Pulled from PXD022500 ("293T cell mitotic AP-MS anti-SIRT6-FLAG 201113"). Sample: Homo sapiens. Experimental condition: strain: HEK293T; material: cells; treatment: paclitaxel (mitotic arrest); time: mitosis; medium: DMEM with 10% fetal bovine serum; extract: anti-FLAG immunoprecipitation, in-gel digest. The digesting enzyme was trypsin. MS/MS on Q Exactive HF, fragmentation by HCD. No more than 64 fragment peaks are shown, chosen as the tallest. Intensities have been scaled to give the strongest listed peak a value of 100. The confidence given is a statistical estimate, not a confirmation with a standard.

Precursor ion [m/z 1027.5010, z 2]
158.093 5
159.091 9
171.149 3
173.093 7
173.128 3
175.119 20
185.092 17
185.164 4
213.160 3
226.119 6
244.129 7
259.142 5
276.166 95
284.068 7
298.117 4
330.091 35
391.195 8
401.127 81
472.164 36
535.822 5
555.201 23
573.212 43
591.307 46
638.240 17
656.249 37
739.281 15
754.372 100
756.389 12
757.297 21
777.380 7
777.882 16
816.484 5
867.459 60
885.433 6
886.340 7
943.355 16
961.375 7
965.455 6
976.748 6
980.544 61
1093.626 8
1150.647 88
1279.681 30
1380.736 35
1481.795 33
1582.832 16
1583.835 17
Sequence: C(pyrocam)WAATTTEGLLIYSLDTR - likely, 75%; something unlisted - unlikely, 25%
Ions assigned: y6 (754.372), y2 (276.166), y10 (1150.647), b3 (401.127), y8 (980.544), y7 (867.459), y5 (591.307), b5 (573.212), b6-H2O (656.249), b4 (472.164), y12 (1380.736), b2 (330.091), y13 (1481.795), y11 (1279.681), b5-H2O (555.201), b7-H2O (757.297), y1 (175.119), y14 isotope (1583.835), b9-H2O (943.355), y14 (1582.832), imm W (159.091), y9 (1093.626), y3 (391.195), b8-H2O (886.340), internal AAT (244.129), b9 (961.375), internal AT (173.093), internal AAT-H2O (226.119), y2-NH3 (259.142), y1-NH3 (158.093)